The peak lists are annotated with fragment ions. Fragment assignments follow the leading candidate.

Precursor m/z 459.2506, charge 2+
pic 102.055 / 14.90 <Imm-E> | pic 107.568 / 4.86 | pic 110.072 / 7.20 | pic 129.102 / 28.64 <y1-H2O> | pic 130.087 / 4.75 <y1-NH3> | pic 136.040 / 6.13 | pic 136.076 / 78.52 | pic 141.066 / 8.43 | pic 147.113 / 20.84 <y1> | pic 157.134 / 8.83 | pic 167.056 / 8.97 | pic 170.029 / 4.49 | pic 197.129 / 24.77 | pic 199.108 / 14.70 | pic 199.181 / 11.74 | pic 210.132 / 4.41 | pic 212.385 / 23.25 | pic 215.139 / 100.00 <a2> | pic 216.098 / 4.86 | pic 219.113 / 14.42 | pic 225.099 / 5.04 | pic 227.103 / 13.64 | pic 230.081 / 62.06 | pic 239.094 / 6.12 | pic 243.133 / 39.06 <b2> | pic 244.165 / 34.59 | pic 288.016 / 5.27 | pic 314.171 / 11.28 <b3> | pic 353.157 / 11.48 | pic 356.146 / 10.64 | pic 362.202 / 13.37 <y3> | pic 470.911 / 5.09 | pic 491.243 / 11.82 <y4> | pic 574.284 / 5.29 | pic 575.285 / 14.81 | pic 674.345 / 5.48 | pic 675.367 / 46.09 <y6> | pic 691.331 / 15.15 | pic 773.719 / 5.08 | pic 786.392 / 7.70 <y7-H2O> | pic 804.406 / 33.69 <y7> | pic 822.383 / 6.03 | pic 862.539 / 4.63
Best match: LEALESQK - very high, 99%
Molecular formula: C39H68N10O15
Theoretical neutral mass: 916.4866 Da
Share of listed intensity explained: 43%

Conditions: The sample was sourced from Bacillus subtilis subsp. subtilis str. 168. Sample details: strain: 168. Proteins were cut into peptides with trypsin. The instrument used was Q Exactive.